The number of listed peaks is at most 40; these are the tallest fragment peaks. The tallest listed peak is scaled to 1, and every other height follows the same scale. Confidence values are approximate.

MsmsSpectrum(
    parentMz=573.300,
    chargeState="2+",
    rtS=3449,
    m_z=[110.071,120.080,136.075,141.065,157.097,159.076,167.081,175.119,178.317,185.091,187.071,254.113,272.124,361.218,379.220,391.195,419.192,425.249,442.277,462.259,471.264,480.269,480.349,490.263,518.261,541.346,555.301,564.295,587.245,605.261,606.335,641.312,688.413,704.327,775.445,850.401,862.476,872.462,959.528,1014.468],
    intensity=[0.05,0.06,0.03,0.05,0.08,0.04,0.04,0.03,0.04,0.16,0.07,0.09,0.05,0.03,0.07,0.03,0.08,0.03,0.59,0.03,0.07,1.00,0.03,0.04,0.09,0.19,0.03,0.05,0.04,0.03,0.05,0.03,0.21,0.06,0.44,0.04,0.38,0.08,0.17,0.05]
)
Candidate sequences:
#1 ADPSSFVPLGR 0.99
Mods: none
Molecular formula: C51H80N14O16
Explained intensity: 87%
Bond coverage: 7 of 10
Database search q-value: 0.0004
Observed mass: 1144.585 Da
Order not fixed by the main ion series: A1-D2, P8-G10
Identified fragments:
120.08 → imm. F
157.10 → int. PS-CO
159.08 → a2+
167.08 → int. PS-H2O
175.12 → y1+
185.09 → int. PS
187.07 → b2+
254.11 → int. PSS-H2O
272.12 → int. PSS
379.22 → y7-H2O++
419.19 → int. PSSF
425.25 → y4-NH3+
442.28 → y4+
471.26 → y9-H2O++
480.27 → y9++
518.26 → int. PSSFV
541.35 → y5+
564.30 → precursor-H2O++
587.25 → b6-H2O+
605.26 → b6+
688.41 → y6+
704.33 → b7+
775.45 → y7+
862.48 → y8+
959.53 → y9+

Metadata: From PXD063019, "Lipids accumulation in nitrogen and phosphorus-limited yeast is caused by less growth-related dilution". The study's record names Yarrowia lipolytica and Rhodotorula toruloides. Sample conditions: strain: IFO0880; material: cells; method: label-free data-dependent acquisition, Orbitrap Fusion Lumos. Digest: trypsin. The experiment used HCD for fragmentation.